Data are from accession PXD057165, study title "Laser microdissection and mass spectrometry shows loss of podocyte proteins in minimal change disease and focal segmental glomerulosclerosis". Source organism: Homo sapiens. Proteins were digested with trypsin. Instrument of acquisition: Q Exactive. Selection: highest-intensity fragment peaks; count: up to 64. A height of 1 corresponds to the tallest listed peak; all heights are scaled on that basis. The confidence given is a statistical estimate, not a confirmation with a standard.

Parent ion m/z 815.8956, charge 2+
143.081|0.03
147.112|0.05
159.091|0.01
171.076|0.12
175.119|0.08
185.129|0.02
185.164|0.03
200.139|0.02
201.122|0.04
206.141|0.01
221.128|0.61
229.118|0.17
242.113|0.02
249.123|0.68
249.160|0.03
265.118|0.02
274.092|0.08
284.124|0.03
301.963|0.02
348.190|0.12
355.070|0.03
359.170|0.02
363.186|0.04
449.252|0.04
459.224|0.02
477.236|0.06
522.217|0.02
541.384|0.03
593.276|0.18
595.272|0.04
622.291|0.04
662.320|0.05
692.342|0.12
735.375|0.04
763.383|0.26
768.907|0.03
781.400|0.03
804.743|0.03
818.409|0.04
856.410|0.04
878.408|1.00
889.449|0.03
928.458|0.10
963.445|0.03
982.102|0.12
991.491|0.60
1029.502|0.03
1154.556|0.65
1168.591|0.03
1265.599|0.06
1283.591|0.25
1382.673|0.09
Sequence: TFVEYLN(deam)AVTESEK (confidence 99%)
Mods: deamidation on N7
Calculated monoisotopic mass: 1629.7774 Da
Mass error: -0.5 ppm
Explained intensity: 80%
Bond coverage: 10 of 13
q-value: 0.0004
Precursor neutral mass: 1629.777 Da
Residues the ladder does not order: T1-F2, T10-E11, S12-E13
Marked peaks: 147.112 = y1, 363.186 = y3, 593.276 = y5, 692.342 = y6, 763.383 = y7, 878.408 = y8, 991.491 = y9, 1154.556 = y10, 1283.591 = y11, 1382.673 = y12, 249.123 = b2, 348.190 = b3, 477.236 = b4, 1265.599 = y11-H2O, 459.224 = b4-H2O, 622.291 = b5-H2O, 735.375 = b6-H2O, 221.128 = a2, 201.122 = int(VT), 229.118 = int(VE)